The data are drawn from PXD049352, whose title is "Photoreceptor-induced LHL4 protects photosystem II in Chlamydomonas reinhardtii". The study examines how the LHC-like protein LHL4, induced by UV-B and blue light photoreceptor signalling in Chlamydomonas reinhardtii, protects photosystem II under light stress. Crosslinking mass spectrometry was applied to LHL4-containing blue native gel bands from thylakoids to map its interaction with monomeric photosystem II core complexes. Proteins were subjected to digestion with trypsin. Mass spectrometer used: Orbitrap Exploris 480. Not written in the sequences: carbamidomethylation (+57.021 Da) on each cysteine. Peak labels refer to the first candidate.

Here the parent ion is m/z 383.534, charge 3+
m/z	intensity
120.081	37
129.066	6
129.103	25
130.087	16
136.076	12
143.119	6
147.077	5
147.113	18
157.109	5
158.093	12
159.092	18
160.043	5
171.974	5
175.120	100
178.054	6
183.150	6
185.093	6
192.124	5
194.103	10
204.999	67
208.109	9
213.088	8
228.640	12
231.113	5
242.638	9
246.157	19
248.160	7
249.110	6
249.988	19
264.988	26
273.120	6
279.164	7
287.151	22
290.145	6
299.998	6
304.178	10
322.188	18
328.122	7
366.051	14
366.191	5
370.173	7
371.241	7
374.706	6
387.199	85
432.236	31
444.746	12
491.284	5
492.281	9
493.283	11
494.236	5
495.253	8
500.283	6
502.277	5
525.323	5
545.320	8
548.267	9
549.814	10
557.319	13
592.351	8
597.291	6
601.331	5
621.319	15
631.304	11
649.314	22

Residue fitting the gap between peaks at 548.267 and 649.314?
The gap comes to 101.047. The residue that fits is threonine (T), residue mass 101.048.

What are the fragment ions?
y(1) +R at 175.120, y(2) +D at 290.145, y(3) +P at 387.199, y(3)²⁺ at 194.103, y(4) +L at 500.283, y(5) +T at 601.331, b(2) +FR at 304.178, b(4) +PM[Oxidation] at 548.267, b(5) +T at 649.314, y(1)-H2O at 157.109, y(1)-NH3 at 158.093, y(2)-NH3 at 273.120, y(3)-NH3 at 370.173, b(2)-NH3 at 287.151, b(5)-H2O at 631.304, a(5) at 621.319, imm(F) at 120.081

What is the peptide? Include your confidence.
FRPM[Oxidation]TLPDR
Estimated confidence: 99%

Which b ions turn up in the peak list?
b2, b4 and b5.

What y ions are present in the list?
y1, y2, y3, y4 and y5.

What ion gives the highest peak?
m/z 175.120 is assigned as y(1), that is, the last residue (R), charge 1+.

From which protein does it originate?
1-deoxy-D-xylulose-5-phosphate synthase (dxs, O81954), residues 682 to 690.